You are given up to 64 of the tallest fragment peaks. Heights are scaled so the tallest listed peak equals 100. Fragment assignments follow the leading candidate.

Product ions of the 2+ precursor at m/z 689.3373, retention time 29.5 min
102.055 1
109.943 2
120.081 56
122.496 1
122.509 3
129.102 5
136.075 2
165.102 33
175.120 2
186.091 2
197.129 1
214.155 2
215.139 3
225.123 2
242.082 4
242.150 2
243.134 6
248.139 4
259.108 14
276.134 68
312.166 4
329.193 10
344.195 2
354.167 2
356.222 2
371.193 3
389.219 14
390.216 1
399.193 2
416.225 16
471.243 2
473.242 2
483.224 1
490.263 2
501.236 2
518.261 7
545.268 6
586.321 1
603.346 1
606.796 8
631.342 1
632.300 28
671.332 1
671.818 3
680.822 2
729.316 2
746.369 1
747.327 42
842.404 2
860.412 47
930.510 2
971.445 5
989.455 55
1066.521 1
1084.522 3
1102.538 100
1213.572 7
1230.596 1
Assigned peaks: 175.120 y1+ +R | 329.193 y3+ +PG | 416.225 y4+ +S | 545.268 y5+ +E | 632.300 y6+ +S | 747.327 y7+ +D | 860.412 y8+ +L | 989.455 y9+ +E | 1102.538 y10+ +L | 1230.596 y11+ +Q | 276.134 b2+ +FQ | 389.219 b3+ +L | 518.261 b4+ +E | 631.342 b5+ +L | 746.369 b6+ +D | 312.166 y3-NH3+ | 729.316 y7-H2O+ | 842.404 y8-H2O+ | 971.445 y9-H2O+ | 1084.522 y10-H2O+ | 1213.572 y11-NH3+ | 606.796 y11-H2O++ | 259.108 b2-NH3+ | 501.236 b4-NH3+ | 248.139 a2+ | 490.263 a4+ | 603.346 a5+ | 680.822 precursor-NH3++ | 214.155 int QL-CO | 215.139 int LE-CO | 225.123 int LE-H2O | 242.150 int QL | 243.134 int LE | 371.193 int QLE | 471.243 int LELD | 102.055 immonium E | 120.081 immonium F
Plausible peptides:
1) FQLELDSESPGR - near certain, 99%
Modified residues: none; Formula: C59H92N16O22; Bond coverage: 10 of 11; Precursor neutral mass: 1376.660 Da

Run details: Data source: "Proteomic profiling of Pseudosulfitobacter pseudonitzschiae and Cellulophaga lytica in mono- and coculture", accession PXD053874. Species in the dataset: Cellulophaga lytica and Pseudosulfitobacter pseudonitzschiae. Conditions of this sample: material: cells from agar colonies; medium: RMAR agar (1.2% agar). Proteins were subjected to digestion with trypsin. Fragmentation was carried out by HCD, with Orbitrap Exploris 480 as the instrument.